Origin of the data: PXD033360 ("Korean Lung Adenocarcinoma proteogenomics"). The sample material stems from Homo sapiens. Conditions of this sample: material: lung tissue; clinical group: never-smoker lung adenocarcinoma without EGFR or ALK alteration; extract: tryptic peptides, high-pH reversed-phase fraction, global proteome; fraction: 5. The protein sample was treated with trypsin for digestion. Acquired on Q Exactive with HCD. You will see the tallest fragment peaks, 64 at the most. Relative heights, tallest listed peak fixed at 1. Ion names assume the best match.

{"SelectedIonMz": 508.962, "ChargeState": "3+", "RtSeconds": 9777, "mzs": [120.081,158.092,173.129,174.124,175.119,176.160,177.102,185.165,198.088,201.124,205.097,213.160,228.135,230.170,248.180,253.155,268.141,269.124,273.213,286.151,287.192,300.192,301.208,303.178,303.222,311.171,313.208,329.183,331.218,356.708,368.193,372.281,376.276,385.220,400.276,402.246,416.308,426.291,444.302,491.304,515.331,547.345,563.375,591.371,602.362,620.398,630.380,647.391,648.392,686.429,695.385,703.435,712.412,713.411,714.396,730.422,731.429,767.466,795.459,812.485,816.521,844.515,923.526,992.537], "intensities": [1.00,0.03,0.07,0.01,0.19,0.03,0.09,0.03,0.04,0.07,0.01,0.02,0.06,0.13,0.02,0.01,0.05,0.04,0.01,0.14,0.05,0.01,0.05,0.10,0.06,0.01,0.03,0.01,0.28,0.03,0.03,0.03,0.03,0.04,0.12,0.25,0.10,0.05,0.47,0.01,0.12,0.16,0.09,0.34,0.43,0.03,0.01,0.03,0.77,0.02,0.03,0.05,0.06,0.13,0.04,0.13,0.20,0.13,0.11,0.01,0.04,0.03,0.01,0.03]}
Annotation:
mz,ion
175.119,y1
303.178,y2
402.246,y3
515.331,y4
602.362,y5
730.422,y6
331.218,b1
444.302,b2
591.371,b3
648.392,b4
795.459,b5
923.526,b6
158.092,y1-NH3
286.151,y2-NH3
385.220,y3-NH3
712.412,y6-H2O
356.708,y6-H2O(2+)
426.291,b2-H2O
630.380,b4-H2O
992.537,b7-H2O
303.222,a1
416.308,a2
563.375,a3
620.398,a4
767.466,a5
173.129,internal-SL-CO
177.102,internal-FG-CO
185.165,internal-LV-CO
201.124,internal-SL
205.097,internal-FG
213.160,internal-LV
228.135,internal-VQ
300.192,internal-SLV
311.171,internal-QSL-H2O
329.183,internal-QSL
120.081,imm F
230.170,tag ion
Suggested sequence: [TMT6plex]-TLFGFQSLVQR [99%]
Bonds covered: 10 of 10
Protein match: Myotubularin-related protein 11 (MTMR11, A4FU01)
Protein positions: 399-409
Organism: Homo sapiens
Order taken from the database: none